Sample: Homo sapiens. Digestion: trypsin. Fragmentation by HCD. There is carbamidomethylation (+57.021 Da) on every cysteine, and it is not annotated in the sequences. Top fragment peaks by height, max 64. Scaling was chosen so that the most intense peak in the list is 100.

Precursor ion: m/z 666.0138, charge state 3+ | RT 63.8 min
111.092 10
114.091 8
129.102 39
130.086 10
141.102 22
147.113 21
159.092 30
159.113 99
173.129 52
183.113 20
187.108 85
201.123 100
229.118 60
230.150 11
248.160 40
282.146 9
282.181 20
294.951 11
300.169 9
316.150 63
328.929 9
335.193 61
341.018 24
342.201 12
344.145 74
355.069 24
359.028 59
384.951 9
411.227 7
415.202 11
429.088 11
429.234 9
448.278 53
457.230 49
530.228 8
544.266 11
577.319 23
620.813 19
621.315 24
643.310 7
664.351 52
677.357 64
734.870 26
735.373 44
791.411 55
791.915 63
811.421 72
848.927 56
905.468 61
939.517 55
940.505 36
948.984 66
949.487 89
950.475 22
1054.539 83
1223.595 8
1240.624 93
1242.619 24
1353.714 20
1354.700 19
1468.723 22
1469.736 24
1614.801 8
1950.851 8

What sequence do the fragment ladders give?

The neutral mass of the precursor (m/z 666.0138, 3+) is 1995.020 Da.

With water plus a proton (19.018) as the starting point, the y ladder from the C-terminus reads:
y1 147.113: +128.095 = K
y2 248.160: +101.047 = T
y3 335.193: +87.033 = S
y4 448.278: +113.085 = L/I
y5 577.319: +129.041 = E
y6 664.351: +87.032 = S
y7 811.421: +147.070 = F
y8 939.517: +128.096 = K
y9 1054.539: +115.022 = D
y10 1240.624: +186.085 = W
y11 1353.714: +113.090 = L/I
y12 1468.723: +115.009 = D
From the last y ion to the intact peptide (MH+): 527.30 = a stretch of undetermined residues

That gives (527.30 Da)DLWDKFSELSTK; these steps do not settle the rest. Any L could be I.

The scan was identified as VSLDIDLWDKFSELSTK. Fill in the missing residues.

VSLDI accounts for the 527.30 gap (calc. 527.296).
Whole peptide: calculated 1995.020 Da, measured 1995.020.

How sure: very strong, 99%
Fragment ions: 147.113 [y(1) +K]; 248.160 [y(2) +T]; 335.193 [y(3) +S]; 448.278 [y(4) +L]; 577.319 [y(5) +E]; 664.351 [y(6) +S]; 811.421 [y(7) +F]; 939.517 [y(8) +K]; 1054.539 [y(9) +D]; 1240.624 [y(10) +W]; 620.813 [y(10)++]; 1353.714 [y(11) +L]; 677.357 [y(11)++]; 1468.723 [y(12) +D]; 734.870 [y(12)++]; 791.411 [y(13)++ +I]; 848.927 [y(14)++ +D]; 905.468 [y(15)++ +L]; 948.984 [y(16)++ +S]; 187.108 [b(2) +VS]; 129.102 [y(1)-H2O]; 130.086 [y(1)-NH3]; 230.150 [y(2)-H2O]; 1223.595 [y(10)-NH3]; 282.181 [b(3)-H2O]; 159.113 [a(2)]; 173.129 [SL-CO internal]; 183.113 [SL-H2O internal]; 201.123 [SL internal]; 229.118 [LD internal]; 300.169 [LW internal]; 316.150 [SLD internal]; 342.201 [LDI internal]; 344.145 [DID internal]; 429.234 [SLDI internal]; 457.230 [LDID internal]; 530.228 [DLWD internal]; 621.315 [y(10)++ M+1]; 735.373 [y(12)++ M+1]; 791.915 [y(13)++ M+1]; 949.487 [y(16)++ M+1]; 1469.736 [y(12) M+1]